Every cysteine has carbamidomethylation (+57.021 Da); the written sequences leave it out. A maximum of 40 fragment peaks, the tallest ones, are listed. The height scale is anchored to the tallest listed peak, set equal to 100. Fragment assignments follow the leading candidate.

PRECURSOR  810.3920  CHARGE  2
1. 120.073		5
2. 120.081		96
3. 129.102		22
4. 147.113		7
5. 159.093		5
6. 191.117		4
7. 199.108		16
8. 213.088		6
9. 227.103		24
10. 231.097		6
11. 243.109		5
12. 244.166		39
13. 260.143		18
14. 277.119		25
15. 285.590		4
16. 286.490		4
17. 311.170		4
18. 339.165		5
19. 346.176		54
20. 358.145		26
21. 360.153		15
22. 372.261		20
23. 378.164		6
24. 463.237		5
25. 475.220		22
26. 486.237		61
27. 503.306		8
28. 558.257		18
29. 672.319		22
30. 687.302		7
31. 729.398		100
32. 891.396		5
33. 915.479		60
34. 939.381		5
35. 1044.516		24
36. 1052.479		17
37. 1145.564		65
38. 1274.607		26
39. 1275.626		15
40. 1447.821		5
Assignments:
y1+	147.113
y2+	244.166
y3+	372.261
y4+	503.306
y6+	729.398
y7+	915.479
y8+	1044.516
y9+	1145.564
y10+	1274.607
b2+	199.108
b3+	346.176
b4+	475.220
b7+	891.396
y1-H2O+	129.102
b5-H2O+	558.257
b6-H2O+	687.302
internal-ET-H2O	213.088
internal-PE	227.103
internal-ET	231.097
internal-MK	260.143
internal-FE	277.119
internal-PEM	358.145
internal-FET	378.164
internal-PEMK	486.237
F immonium	120.081
W immonium	159.093
Suggested sequence: [+27.9949]-VAFETEWPEMKPK
Chance of being right: 90%
Mods: formylation on the N-terminus; Calculated mass: 1618.7701 Da; Matched intensity: 87%; Cleavages seen: 10 of 12

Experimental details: Species listed for the study: Spodoptera frugiperda and Trichoplusia ni. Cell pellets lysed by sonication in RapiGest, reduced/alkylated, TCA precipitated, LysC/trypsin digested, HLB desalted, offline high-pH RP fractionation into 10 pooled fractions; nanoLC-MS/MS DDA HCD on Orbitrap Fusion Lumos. Sample details: strain: High Five; material: cells; extract: tryptic peptides, high pH reversed-phase prefractionated; method: MaxQuant Andromeda peak list, HCD FTMS. Proteolytic enzyme: trypsin. These are deconvoluted peaks, so an ion of higher charge, the precursor included, can appear at its 1+ m/z.